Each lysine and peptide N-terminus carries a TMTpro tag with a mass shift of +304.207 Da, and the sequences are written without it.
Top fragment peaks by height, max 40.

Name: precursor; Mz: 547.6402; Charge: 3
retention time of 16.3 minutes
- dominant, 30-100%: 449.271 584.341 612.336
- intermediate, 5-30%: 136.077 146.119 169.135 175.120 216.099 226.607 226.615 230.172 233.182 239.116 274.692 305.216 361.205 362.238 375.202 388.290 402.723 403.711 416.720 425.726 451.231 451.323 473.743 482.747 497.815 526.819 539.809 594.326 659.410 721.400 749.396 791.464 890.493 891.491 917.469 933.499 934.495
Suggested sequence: GSYHTNEPK (confidence 99%)
Mass error: +10.5 ppm
Matched intensity: 64%
Bond coverage: 8 of 8
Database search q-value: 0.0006
Taxon: Mus musculus
Measured neutral mass: 1639.899 Da
Order not shown by the fragments: none
Peak assignments:
136.077 → Y immonium
216.099 → TN internal
239.116 → HT internal
274.692 → y2++
305.216 → tag ion
362.238 → b1
375.202 → b4++
416.720 → b5-H2O++
425.726 → b5++
449.271 → b2
451.323 → y1
473.743 → b6-H2O++
482.747 → b6++
584.341 → a3
594.326 → b3-H2O
612.336 → b3
659.410 → y3-H2O
721.400 → a4
749.396 → b4
791.464 → y4

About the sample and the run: The sample analysed here came from Mus musculus. Peptides were produced with trypsin as the protease. The instrument in this experiment was Orbitrap Exploris 480; ions were fragmented by HCD.